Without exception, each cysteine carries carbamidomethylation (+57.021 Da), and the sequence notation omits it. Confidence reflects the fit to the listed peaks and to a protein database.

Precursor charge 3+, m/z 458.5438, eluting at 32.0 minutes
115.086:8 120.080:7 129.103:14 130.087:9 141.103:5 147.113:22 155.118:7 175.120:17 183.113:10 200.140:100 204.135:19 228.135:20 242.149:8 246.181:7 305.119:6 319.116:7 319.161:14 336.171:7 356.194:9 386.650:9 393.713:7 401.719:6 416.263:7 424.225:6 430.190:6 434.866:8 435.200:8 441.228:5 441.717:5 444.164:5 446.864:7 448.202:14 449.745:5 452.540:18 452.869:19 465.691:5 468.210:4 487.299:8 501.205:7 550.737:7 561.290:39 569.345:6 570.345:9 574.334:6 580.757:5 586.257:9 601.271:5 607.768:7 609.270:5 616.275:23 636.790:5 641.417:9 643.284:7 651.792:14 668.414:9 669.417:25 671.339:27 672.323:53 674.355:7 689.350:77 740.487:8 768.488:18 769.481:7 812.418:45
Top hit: AAAQEQYSAAVAR plus a calcium ion in place of two protons (+37.947 Da), site not determined - 75%
Matched peaks:
* 115.086 = a2
* 175.120 = y1
* 416.263 = y4
* 424.225 = y8-18^2
* 434.866 = y12^3
* 435.200 = y12^3 iso1
* 452.540 = precursor-18^3
* 452.869 = precursor-17^3
* 487.299 = y5
* 574.334 = y6
* 580.757 = y10^2
* 607.768 = y11-17^2
* 616.275 = y11^2
* 643.284 = y12-17^2
* 651.792 = y12^2

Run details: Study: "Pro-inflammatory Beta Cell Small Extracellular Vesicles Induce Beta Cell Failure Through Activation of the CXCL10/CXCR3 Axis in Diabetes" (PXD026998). Organism(s): Mus musculus. Pelleted small EVs lysed in 2% SDS, BCA quantified, trypsin digested overnight; nanoLC-MS/MS on Orbitrap Fusion Lumos in data-dependent mode; MaxQuant/Andromeda search against mouse SwissProt, label-free with match between runs. Recorded for this sample: strain: MIN6; material: small extracellular vesicles from beta cells. Protein cleavage by trypsin. Precursors were fragmented using HCD; instrument: Orbitrap Fusion Lumos.